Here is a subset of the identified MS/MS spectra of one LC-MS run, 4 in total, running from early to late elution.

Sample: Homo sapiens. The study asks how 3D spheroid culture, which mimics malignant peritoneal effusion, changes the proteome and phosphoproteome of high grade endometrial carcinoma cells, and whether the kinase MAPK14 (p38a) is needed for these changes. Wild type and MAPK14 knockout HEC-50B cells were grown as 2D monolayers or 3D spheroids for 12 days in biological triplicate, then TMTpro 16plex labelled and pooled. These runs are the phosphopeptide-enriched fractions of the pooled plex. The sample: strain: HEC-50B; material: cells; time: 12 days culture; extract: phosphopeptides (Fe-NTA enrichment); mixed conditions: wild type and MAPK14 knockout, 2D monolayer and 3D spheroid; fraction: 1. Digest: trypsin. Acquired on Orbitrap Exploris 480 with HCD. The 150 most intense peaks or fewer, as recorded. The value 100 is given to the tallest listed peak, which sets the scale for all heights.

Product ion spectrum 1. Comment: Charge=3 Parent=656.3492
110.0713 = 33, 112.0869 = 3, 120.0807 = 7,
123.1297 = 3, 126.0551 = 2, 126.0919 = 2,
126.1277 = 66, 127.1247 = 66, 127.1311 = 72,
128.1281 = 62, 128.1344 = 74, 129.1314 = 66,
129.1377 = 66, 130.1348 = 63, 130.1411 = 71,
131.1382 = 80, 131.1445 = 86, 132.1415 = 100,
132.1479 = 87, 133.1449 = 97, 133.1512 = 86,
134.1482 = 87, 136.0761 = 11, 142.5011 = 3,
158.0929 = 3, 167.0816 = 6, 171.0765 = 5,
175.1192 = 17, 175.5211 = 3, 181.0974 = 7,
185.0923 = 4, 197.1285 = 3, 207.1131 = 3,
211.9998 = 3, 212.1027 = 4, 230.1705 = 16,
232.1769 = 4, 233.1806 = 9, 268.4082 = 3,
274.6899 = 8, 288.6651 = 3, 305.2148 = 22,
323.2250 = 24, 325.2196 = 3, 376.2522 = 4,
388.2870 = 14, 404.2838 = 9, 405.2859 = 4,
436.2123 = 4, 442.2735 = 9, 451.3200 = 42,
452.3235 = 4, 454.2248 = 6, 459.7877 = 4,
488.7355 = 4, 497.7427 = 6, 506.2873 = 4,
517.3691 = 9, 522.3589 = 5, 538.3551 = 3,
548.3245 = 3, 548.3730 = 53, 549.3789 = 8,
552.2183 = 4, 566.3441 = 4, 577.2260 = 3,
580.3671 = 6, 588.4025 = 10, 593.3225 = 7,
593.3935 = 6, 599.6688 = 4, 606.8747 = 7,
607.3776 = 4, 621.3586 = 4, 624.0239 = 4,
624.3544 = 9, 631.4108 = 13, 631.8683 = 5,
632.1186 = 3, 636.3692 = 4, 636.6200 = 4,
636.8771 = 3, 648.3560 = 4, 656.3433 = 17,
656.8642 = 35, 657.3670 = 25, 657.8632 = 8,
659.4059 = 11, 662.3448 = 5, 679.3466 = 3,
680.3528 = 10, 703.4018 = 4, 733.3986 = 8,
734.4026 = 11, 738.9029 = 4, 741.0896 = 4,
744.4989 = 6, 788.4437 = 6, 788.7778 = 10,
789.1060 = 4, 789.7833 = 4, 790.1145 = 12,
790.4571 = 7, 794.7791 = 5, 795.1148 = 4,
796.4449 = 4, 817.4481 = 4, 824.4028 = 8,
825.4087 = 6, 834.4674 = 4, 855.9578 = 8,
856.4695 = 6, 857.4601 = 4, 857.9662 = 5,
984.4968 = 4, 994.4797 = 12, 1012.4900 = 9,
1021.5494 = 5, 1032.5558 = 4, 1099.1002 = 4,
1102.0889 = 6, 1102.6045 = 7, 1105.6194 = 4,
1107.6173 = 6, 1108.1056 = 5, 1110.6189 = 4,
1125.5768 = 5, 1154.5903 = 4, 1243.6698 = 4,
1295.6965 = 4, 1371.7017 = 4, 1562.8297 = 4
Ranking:
  [TMTpro]-NSSSSGTSLLT[Phospho]PK[TMTpro]: 98%
Mass error: -0.6 ppm | Organism: Homo sapiens
Annotation: 451.3200: y1, 548.3730: y2, 274.6899: y2++, 506.2873: b2, 593.3225: b3, 680.3528: b4, 824.4028: b6, 1012.4900: b8, 1125.5768: b9, 631.4108: y3-H3PO4, 744.4989: y4-H3PO4, 679.3466: y10-NH3++, 662.3448: b4-H2O, 994.4797: b8-H2O, 984.4968: a8, 305.2148: cleaved tag, 126.1277: reporter, 127.1247: reporter, 127.1311: reporter, 128.1281: reporter, 128.1344: reporter, 129.1314: reporter, 129.1377: reporter, 130.1348: reporter, 130.1411: reporter, 131.1382: reporter, 131.1445: reporter, 132.1415: reporter, 132.1479: reporter, 133.1449: reporter, 133.1512: reporter, 134.1482: reporter, 452.3235: y1 isotope, 549.3789: y2 isotope, 825.4087: b6 isotope

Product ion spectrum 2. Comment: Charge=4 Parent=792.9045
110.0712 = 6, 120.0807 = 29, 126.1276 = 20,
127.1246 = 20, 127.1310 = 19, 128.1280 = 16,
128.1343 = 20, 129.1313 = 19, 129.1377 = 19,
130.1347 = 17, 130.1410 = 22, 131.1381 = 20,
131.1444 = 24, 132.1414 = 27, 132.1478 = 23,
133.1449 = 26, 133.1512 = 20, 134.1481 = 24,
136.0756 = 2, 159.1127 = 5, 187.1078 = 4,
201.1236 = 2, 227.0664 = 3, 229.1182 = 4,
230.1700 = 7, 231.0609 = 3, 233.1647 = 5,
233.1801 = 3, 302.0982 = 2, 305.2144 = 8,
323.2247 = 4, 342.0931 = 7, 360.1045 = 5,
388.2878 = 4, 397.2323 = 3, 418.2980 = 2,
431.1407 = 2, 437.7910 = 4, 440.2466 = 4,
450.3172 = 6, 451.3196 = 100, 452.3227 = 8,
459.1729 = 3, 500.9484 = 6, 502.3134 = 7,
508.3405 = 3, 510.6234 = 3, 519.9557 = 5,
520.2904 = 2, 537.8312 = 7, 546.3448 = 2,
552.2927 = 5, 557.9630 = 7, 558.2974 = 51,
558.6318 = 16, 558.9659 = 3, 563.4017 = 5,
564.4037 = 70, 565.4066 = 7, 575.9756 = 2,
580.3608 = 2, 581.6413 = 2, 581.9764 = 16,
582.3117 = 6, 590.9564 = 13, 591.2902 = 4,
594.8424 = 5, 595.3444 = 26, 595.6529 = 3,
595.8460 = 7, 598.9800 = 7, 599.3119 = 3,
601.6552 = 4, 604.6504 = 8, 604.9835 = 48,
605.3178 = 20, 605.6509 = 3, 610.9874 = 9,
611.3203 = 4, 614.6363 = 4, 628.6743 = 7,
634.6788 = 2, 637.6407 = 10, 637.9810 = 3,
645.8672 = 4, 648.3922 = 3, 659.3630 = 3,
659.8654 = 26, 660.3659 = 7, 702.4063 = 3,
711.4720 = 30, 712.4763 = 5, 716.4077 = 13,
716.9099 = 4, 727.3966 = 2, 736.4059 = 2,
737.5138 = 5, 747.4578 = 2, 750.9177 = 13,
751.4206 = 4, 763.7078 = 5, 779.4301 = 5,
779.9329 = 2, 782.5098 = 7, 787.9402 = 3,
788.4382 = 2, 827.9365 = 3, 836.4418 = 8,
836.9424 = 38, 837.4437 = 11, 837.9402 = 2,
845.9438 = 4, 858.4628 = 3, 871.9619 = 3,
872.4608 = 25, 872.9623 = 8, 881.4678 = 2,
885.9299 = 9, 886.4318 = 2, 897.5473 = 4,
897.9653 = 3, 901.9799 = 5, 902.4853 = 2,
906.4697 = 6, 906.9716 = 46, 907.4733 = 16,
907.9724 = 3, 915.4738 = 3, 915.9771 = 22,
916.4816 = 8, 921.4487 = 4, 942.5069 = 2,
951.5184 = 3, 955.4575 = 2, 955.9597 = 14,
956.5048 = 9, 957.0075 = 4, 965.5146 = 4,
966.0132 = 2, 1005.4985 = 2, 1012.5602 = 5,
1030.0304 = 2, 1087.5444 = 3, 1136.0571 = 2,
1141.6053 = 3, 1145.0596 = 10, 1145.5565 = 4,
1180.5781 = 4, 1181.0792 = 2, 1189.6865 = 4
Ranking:
  [TMTpro]-K[TMTpro]HEADELS[Phospho]GDASVEDDAFIK[TMTpro]: 99%
Mass error: +1.4 ppm | Organism: Homo sapiens
Annotation: 451.3196: y1, 564.4037: y2, 711.4720: y3, 782.5098: y4, 1012.5602: y6, 1141.6053: y7, 737.5138: b1, 437.7910: b2++, 502.3134: b3++, 537.8312: b4++, 1189.6865: b5, 595.3444: b5++, 397.2323: b5+++, 659.8654: b6++, 440.2466: b6+++, 716.4077: b7++, 885.9299: b10++, 590.9564: b10+++, 921.4487: b11++, 614.6363: b11+++, 750.9177: b8-H3PO4++, 779.4301: b9-H3PO4++, 836.9424: b10-H3PO4++, 872.4608: b11-H3PO4++, 915.9771: b12-H3PO4++, 955.9597: b12-H2O++, 965.5146: b13-H3PO4++, 1005.4985: b13-H2O++, 1030.0304: b14-H3PO4++, 1087.5444: b15-H3PO4++, 1145.0596: b16-H3PO4++, 1180.5781: b17-H3PO4++, 159.1127: SV-CO internal, 187.1078: SV internal, 201.1236: VE-CO internal, 229.1182: VE internal, 231.0609: DD internal, 302.0982: DDA internal, 342.0931: EDD-H2O internal, 360.1045: EDD internal, 431.1407: EDDA internal, 459.1729: VEDD internal, 110.0712: H immonium, 120.0807: F immonium, 305.2144: cleaved tag, 126.1276: reporter, 127.1246: reporter, 127.1310: reporter, 128.1280: reporter, 128.1343: reporter, 129.1313: reporter, 129.1377: reporter, 130.1347: reporter, 130.1410: reporter, 131.1381: reporter, 131.1444: reporter, 132.1414: reporter, 132.1478: reporter, 133.1449: reporter, 133.1512: reporter, 134.1481: reporter, 452.3227: y1 isotope, 565.4066: y2 isotope, 591.2902: b10+++ isotope, 595.8460: b5++ isotope, 660.3659: b6++ isotope, 712.4763: y3 isotope, 716.9099: b7++ isotope, 751.4206: b8-H3PO4++ isotope, 779.9329: b9-H3PO4++ isotope, 837.4437: b10-H3PO4++ isotope, 837.9402: b10-H3PO4++ 2nd isotope, 872.9623: b11-H3PO4++ isotope, 886.4318: b10++ isotope, 916.4816: b12-H3PO4++ isotope, 966.0132: b13-H3PO4++ isotope, 1145.5565: b16-H3PO4++ isotope, 1181.0792: b17-H3PO4++ isotope

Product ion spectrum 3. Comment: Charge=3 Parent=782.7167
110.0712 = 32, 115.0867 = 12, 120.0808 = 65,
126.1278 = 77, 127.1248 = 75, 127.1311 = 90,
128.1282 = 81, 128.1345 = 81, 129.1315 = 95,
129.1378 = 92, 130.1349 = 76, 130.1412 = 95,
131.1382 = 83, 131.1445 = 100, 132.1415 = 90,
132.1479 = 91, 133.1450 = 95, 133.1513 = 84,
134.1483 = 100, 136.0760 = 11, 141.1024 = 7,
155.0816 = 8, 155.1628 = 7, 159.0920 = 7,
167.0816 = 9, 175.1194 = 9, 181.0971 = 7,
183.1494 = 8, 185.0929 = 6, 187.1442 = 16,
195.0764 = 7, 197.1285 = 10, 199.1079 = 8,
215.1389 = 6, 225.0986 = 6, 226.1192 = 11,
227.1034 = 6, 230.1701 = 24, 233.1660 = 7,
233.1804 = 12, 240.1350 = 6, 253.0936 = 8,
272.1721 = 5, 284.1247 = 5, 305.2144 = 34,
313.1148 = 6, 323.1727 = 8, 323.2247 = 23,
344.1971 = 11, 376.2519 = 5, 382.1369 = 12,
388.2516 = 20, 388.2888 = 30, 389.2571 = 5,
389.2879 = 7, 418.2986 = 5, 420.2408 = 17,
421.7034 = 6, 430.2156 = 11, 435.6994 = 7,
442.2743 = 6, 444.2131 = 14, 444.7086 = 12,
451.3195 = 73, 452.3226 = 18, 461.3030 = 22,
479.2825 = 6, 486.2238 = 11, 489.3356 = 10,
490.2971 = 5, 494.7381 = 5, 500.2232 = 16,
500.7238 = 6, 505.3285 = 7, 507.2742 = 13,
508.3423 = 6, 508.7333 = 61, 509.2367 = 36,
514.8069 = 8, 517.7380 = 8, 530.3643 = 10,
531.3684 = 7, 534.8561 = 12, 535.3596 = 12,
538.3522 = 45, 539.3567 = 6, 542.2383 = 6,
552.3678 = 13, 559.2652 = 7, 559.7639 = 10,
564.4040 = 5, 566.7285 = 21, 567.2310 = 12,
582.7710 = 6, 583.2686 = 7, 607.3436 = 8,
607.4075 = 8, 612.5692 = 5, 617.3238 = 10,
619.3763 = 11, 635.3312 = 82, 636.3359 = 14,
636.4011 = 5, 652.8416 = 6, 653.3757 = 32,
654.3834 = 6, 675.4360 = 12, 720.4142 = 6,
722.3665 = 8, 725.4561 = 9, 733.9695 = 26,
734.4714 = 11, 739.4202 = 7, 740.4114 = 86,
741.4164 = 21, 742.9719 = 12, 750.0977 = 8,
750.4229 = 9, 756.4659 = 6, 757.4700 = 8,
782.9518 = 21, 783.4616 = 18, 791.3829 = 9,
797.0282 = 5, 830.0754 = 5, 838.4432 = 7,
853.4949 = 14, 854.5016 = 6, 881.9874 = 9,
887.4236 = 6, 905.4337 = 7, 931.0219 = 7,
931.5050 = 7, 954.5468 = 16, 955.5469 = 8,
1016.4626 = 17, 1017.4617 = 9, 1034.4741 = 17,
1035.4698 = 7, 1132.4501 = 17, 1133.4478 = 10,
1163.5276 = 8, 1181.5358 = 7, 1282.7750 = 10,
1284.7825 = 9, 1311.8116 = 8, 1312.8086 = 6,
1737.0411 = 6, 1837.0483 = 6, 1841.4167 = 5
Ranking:
  [TMTpro]-DSQSS[Phospho]NEFLTISDSK[TMTpro]: 95%
Mass error: -0.1 ppm | Organism: Homo sapiens
Annotation: 451.3195: y1, 538.3522: y2, 653.3757: y3, 740.4114: y4, 853.4949: y5, 954.5468: y6, 420.2408: b1, 507.2742: b2, 635.3312: b3, 722.3665: b4, 1132.4501: b7, 617.3238: b3-H2O, 791.3829: b5-H3PO4, 905.4337: b6-H3PO4, 1034.4741: b7-H3PO4, 1181.5358: b8-H3PO4, 479.2825: a2, 607.3436: a3, 120.0808: F immonium, 305.2144: cleaved tag, 126.1278: reporter, 127.1248: reporter, 127.1311: reporter, 128.1282: reporter, 128.1345: reporter, 129.1315: reporter, 129.1378: reporter, 130.1349: reporter, 130.1412: reporter, 131.1382: reporter, 131.1445: reporter, 132.1415: reporter, 132.1479: reporter, 133.1450: reporter, 133.1513: reporter, 134.1483: reporter, 452.3226: y1 isotope, 539.3567: y2 isotope, 636.3359: b3 isotope, 654.3834: y3 isotope, 741.4164: y4 isotope, 854.5016: y5 isotope, 955.5469: y6 isotope, 1035.4698: b7-H3PO4 isotope, 1133.4478: b7 isotope

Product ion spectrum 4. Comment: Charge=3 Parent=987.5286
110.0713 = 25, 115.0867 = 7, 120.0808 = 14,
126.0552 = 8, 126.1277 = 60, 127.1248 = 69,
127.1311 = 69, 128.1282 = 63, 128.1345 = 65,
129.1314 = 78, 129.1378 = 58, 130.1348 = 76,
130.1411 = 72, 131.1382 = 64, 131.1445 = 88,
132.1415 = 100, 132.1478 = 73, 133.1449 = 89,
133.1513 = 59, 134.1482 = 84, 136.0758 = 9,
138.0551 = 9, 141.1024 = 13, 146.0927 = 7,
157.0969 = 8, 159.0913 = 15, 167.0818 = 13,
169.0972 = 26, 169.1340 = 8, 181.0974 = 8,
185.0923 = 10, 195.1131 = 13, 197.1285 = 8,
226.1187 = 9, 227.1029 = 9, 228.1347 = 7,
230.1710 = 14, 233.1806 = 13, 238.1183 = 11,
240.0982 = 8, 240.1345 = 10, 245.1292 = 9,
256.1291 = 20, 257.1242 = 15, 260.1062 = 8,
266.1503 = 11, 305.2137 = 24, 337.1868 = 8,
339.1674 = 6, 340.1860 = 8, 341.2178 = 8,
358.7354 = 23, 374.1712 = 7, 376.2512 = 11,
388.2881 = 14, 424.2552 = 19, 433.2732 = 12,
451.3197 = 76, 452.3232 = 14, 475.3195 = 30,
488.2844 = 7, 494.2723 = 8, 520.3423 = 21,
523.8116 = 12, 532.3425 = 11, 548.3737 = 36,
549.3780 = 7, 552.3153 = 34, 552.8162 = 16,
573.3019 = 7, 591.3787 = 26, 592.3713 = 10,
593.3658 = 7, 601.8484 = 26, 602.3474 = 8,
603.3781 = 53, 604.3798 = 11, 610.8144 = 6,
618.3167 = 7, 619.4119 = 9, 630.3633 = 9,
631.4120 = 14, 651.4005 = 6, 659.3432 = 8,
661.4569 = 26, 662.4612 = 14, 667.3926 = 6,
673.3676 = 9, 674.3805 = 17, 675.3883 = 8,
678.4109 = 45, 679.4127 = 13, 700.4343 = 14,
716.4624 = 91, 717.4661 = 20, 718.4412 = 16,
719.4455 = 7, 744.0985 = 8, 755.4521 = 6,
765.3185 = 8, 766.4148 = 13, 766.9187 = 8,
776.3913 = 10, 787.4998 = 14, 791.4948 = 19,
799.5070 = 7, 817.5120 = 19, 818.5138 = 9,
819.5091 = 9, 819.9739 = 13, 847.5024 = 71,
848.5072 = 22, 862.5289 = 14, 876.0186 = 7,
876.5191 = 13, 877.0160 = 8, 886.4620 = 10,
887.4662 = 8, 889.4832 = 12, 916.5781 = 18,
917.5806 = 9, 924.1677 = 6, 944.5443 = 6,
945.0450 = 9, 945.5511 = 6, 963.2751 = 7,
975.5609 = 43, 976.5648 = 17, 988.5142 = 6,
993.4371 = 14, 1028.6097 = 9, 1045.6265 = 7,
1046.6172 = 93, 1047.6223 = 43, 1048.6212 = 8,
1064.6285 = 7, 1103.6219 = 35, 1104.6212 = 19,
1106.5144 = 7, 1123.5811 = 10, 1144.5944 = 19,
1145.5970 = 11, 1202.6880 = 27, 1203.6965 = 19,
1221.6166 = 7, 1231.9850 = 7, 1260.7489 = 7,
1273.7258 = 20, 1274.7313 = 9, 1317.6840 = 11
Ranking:
  [TMTpro]-AVQLMQQVASNGATLPSALSAS[Phospho]K[TMTpro]: 99%
Mass error: -2.0 ppm | Organism: Homo sapiens
Annotation: 451.3197: y1, 618.3167: y2, 776.3913: y4, 1144.5944: y8, 376.2512: b1, 475.3195: b2, 603.3781: b3, 716.4624: b4, 847.5024: b5, 975.5609: b6, 1103.6219: b7, 1202.6880: b8, 1273.7258: b9, 520.3423: y2-H3PO4, 591.3787: y3-H3PO4, 678.4109: y4-H3PO4, 791.4948: y5-H3PO4, 862.5289: y6-H3PO4, 1046.6172: y8-H3PO4, 523.8116: y8-H3PO4++, 1260.7489: y10-H3PO4, 819.5091: a5, 157.0969: PS-CO internal, 167.0818: PS-H2O internal, 185.0923: PS internal, 228.1347: VQ internal, 238.1183: PSA-H2O internal, 256.1291: PSA internal, 257.1242: QQ internal, 260.1062: MQ internal, 341.2178: VQL internal, 305.2137: cleaved tag, 126.1277: reporter, 127.1248: reporter, 127.1311: reporter, 128.1282: reporter, 128.1345: reporter, 129.1314: reporter, 129.1378: reporter, 130.1348: reporter, 130.1411: reporter, 131.1382: reporter, 131.1445: reporter, 132.1415: reporter, 132.1478: reporter, 133.1449: reporter, 133.1513: reporter, 134.1482: reporter, 452.3232: y1 isotope, 604.3798: b3 isotope, 679.4127: y4-H3PO4 isotope, 717.4661: b4 isotope, 848.5072: b5 isotope, 976.5648: b6 isotope, 1047.6223: y8-H3PO4 isotope, 1048.6212: y8-H3PO4 2nd isotope, 1104.6212: b7 isotope, 1145.5970: y8 isotope, 1203.6965: b8 isotope, 1274.7313: b9 isotope